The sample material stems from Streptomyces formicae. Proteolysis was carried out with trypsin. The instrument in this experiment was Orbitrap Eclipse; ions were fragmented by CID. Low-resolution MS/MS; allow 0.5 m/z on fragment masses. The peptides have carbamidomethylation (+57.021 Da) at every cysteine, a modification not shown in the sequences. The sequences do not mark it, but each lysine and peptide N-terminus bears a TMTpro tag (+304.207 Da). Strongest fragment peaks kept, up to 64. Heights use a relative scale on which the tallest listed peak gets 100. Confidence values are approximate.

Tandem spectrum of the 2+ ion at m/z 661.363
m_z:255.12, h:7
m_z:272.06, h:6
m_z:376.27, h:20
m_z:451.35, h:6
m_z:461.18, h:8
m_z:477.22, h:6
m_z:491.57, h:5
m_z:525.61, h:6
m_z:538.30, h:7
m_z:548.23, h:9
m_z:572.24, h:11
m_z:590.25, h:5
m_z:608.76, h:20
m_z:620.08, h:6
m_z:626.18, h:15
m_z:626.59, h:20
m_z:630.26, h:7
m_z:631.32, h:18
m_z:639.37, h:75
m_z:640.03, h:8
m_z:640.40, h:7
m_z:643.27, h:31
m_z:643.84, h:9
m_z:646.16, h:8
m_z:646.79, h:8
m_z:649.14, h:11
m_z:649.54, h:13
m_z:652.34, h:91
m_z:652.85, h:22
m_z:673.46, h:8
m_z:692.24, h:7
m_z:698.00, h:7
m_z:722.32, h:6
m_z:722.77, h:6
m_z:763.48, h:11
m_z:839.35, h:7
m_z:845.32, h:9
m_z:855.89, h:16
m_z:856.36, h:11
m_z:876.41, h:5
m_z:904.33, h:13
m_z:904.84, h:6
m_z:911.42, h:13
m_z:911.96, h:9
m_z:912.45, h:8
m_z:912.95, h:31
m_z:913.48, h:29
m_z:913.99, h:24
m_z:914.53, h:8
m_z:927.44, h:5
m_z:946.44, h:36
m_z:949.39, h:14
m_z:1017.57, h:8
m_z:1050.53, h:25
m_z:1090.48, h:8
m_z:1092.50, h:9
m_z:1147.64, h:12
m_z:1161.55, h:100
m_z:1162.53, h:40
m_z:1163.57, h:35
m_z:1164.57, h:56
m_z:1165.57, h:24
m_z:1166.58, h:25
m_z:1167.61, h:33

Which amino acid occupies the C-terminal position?
Arginine, i.e. R.

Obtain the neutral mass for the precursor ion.
1320.711 Da, calculated as (m/z − 1.00728) × 2.

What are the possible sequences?
ATAGSAWTPR, 0.99

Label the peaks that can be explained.
y2+ at 272.06; y5+ at 630.26; y8+ at 845.32; y9+ at 946.44; b1+ at 376.27; b2+ at 477.22; b3+ at 548.23; b5+ at 692.24; b6+ at 763.48; b7+ at 949.39; b8+ at 1050.53; b9+ at 1147.64; y2-NH3+ at 255.12; p-H2O++ at 652.34